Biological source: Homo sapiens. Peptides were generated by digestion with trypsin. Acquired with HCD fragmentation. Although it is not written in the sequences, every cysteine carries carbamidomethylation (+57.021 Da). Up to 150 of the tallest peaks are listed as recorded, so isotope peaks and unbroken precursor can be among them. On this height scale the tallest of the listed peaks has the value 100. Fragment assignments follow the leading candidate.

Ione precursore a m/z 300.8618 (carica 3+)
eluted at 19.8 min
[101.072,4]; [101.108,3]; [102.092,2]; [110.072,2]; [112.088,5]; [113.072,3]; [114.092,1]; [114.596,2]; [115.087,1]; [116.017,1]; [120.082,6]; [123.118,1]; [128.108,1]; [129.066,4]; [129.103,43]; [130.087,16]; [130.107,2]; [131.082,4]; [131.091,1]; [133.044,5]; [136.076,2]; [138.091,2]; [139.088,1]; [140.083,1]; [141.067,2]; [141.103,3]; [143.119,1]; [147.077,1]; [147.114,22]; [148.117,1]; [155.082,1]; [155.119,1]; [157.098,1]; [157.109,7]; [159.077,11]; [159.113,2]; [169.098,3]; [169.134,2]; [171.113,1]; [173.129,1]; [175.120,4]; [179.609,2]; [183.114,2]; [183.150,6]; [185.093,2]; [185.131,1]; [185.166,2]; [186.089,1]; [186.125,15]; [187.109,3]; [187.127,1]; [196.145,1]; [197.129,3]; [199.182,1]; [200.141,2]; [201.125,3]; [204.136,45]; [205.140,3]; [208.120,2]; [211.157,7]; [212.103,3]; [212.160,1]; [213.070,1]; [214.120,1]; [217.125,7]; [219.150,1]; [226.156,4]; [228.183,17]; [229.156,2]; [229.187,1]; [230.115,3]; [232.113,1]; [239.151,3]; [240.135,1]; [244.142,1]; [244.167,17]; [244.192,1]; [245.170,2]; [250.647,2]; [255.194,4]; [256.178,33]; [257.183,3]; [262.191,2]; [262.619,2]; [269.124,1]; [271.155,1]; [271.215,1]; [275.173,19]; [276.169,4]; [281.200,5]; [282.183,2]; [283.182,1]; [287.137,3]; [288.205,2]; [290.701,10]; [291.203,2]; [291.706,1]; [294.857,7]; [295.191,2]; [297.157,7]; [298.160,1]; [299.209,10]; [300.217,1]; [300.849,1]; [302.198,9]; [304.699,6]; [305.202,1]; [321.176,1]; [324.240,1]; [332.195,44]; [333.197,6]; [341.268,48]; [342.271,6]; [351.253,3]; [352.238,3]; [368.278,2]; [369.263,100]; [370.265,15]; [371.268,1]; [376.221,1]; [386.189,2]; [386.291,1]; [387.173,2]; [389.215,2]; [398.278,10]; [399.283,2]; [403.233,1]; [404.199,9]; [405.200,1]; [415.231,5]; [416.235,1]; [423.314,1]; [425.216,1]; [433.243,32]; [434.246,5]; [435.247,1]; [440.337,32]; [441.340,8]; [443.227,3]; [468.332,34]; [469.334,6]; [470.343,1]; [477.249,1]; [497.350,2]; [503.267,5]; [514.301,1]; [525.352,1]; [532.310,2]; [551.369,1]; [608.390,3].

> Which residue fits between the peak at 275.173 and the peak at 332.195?
Here the gap is 57.022, a match for glycine (G) with its residue mass of 57.021.

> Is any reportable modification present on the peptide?
No, none.

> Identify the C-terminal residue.
Lysine, i.e. K.

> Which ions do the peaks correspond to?
147.114 y(1) +K
204.136 y(2) +G
275.173 y(3) +A
138.091 y(3)^2+
332.195 y(4) +G
433.243 y(5) +T
217.125 y(5)^2+
532.310 y(6) +V
256.178 b(2) +RV
369.263 b(3) +L
468.332 b(4) +V
129.103 y(1)-H2O
130.087 y(1)-NH3
186.125 y(2)-H2O
187.109 y(2)-NH3
415.231 y(5)-H2O
208.120 y(5)-H2O^2+
514.301 y(6)-H2O
239.151 b(2)-NH3
120.082 b(2)-NH3^2+
351.253 b(3)-H2O
352.238 b(3)-NH3
226.156 b(4)-NH3^2+
551.369 b(5)-H2O
608.390 b(6)-H2O
304.699 b(6)-H2O^2+
228.183 a(2)
341.268 a(3)
440.337 a(4)
294.857 prec-H2O^3+
101.072 internal GA-CO
129.066 internal GA
131.082 internal TG-CO
141.067 internal TG-H2O
159.077 internal TG
173.129 internal VT-CO
183.114 internal VT-H2O
186.089 internal GAG
201.125 internal VT
212.103 internal TGA-H2O
230.115 internal TGA
287.137 internal TGAG
101.108 imm. K
112.088 imm. R-NH3
130.107 y(1)-H2O 13C
131.091 y(1)-NH3 13C
148.117 y(1) 13C
187.127 y(2)-H2O 13C
205.140 y(2) 13C
229.187 a(2) 13C
257.183 b(2) 13C
295.191 prec-H2O^3+ 13C
305.202 b(6)-H2O^2+ 13C
333.197 y(4) 13C
342.271 a(3) 13C
370.265 b(3) 13C
371.268 b(3) 13C2
416.235 y(5)-H2O 13C
434.246 y(5) 13C
435.247 y(5) 13C2
441.340 a(4) 13C
469.334 b(4) 13C

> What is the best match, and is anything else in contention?
RVLVTGAGK
Certainty: secure, 99%

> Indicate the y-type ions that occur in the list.
y1, y2, y3, y4, y5 and y6.